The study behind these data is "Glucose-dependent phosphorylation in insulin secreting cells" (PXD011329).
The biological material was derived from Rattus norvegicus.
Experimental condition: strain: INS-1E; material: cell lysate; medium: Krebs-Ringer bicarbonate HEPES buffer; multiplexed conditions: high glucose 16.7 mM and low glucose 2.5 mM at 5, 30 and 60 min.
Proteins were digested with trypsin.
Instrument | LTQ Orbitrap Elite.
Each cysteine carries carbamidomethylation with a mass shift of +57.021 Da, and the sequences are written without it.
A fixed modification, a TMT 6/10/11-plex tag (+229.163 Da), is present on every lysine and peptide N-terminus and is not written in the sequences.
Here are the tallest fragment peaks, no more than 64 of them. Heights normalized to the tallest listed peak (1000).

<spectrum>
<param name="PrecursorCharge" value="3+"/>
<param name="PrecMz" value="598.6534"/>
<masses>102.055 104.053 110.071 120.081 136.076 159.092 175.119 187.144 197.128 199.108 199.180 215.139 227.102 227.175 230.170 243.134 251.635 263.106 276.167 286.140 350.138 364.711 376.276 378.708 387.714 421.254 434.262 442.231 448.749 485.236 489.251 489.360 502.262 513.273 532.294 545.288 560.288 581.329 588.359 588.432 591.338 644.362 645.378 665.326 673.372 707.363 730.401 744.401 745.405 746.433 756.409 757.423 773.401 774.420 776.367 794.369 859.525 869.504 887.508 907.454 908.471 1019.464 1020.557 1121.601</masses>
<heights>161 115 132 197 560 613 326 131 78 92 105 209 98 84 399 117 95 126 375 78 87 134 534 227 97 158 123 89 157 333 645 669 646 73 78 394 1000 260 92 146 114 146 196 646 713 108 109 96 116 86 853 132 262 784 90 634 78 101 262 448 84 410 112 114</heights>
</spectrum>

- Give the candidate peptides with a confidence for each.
  GSDALTLLEYPETR - confident, 99%

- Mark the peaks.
  - 175.119: y(1)
- 276.167: y(2)
- 502.262: y(4)
- 251.635: y(4)++
- 665.326: y(5)
- 794.369: y(6)
- 907.454: y(7)
- 489.251: b(3)
- 560.288: b(4)
- 673.372: b(5)
- 774.420: b(6)
- 887.508: b(7)
- 485.236: y(4)-NH3
- 756.409: b(6)-H2O
- 532.294: a(4)
- 645.378: a(5)
- 187.144: internal LT-CO
- 197.128: internal LT-H2O
- 199.108: internal PE-CO
- 199.180: internal LL-CO
- 215.139: internal LT
- 227.102: internal PE
- 227.175: internal LL
- 243.134: internal LE
- 102.055: imm. E
- 136.076: imm. Y
- 230.170: cleaved tag